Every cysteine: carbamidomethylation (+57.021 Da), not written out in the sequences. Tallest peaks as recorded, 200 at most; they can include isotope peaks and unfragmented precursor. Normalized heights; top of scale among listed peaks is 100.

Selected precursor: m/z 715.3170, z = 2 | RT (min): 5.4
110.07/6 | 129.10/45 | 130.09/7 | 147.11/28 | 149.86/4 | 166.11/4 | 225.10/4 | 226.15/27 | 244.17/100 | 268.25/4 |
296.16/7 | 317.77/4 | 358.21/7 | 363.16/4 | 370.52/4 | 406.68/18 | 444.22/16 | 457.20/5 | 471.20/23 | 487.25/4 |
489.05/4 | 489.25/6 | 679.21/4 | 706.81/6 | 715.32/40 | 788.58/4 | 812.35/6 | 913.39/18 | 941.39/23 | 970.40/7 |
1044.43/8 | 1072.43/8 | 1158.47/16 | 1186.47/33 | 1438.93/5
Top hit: SEARHCAEMNPK, secure
Modifications: only the fixed ones
Molecular formula: C56H92N20O20S2
Calculated monoisotopic mass: 1428.6238 Da
Share of listed intensity explained: 83%
Bonds covered: 6 of 11
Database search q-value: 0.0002
Protein: Regenerating islet-derived protein 4 (Reg4, Q9D8G5)
Position in protein: 123-134
Residues the ladder does not order: S1-R4, H5-A7
Annotation: 244.17 y2; 129.10 y1-H2O; 715.32 parent^2; 1186.47 b10; 147.11 y1; 226.15 y2-H2O; 941.39 b8; 471.20 b8^2; 913.39 a8; 406.68 b7^2; 444.22 b4; 1072.43 b9; 1044.43 a9; 358.21 y3; 130.09 y1-NH3; 489.25 y4; 110.07 imm. H; 812.35 b7; 706.81 parent-NH3^2

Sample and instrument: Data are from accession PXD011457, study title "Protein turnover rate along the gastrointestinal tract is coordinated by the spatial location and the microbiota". The sample analysed here came from Mus musculus. Sample conditions: treatment: germ-free. Digestion was done with trypsin. The experiment used HCD for fragmentation.